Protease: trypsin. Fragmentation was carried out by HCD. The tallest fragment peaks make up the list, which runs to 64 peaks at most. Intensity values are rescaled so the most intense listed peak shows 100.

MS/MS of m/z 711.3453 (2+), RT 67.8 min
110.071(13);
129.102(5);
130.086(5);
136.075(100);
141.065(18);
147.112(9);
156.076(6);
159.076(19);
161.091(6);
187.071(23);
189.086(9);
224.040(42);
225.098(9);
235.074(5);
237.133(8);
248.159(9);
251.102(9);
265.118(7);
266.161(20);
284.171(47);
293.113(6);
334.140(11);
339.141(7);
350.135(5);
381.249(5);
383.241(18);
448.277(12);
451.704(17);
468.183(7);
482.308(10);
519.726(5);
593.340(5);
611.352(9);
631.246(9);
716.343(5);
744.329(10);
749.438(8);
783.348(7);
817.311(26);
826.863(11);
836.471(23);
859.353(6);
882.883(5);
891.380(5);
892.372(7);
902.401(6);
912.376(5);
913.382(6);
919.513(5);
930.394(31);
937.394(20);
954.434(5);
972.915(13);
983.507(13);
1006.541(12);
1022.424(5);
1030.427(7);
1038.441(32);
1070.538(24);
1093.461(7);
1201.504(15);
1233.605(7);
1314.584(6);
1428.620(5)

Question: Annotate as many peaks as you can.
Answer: 147.11 [y1] | 248.16 [y2] | 448.28 [y4] | 749.44 [y7] | 836.47 [y8] | 983.51 [y9] | 1070.54 [y10] | 1233.61 [y11] | 189.09 [b2] | 129.10 [y1-H2O] | 130.09 [y1-NH3] | 919.51 [y9-CH4SO] | 1006.54 [y10-CH4SO] | 334.14 [b3-H2O] | 161.09 [a2] | 136.08 [immonium Y]

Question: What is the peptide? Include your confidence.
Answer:
* STYSM[+15.9949]SSTLSLTK [0.99]

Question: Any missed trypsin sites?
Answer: Zero missed sites.

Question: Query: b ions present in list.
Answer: b2.